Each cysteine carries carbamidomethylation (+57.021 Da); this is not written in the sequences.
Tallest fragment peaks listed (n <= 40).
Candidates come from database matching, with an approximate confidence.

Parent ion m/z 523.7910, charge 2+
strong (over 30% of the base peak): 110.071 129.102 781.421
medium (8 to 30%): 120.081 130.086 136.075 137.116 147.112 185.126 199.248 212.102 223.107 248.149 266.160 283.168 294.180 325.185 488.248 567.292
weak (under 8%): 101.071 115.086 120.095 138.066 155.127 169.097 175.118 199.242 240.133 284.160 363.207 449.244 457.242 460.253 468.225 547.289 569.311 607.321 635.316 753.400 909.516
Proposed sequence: HKPNIYFK [almost certain]
Elemental formula: C51H75N13O11
Precursor error: -3.3 ppm
Observed mass: 1045.567 Da
Residues whose order the peaks leave open: P3-I5
Fragment matches: 110.071 = imm. H, 120.081 = imm. F, 129.102 = y1-H2O, 130.086 = y1-NH3, 136.075 = imm. Y, 147.112 = y1, 212.102 = internal PN, 248.149 = b2-H2O, 266.160 = b2, 294.180 = y2, 325.185 = internal PNI, 457.242 = y3, 488.248 = internal PNIY, 635.316 = internal PNIYF, 753.400 = b6, 781.421 = y6, 909.516 = y7

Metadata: Source species: Homo sapiens. Proteins were subjected to digestion with trypsin. Fragmentation method: HCD.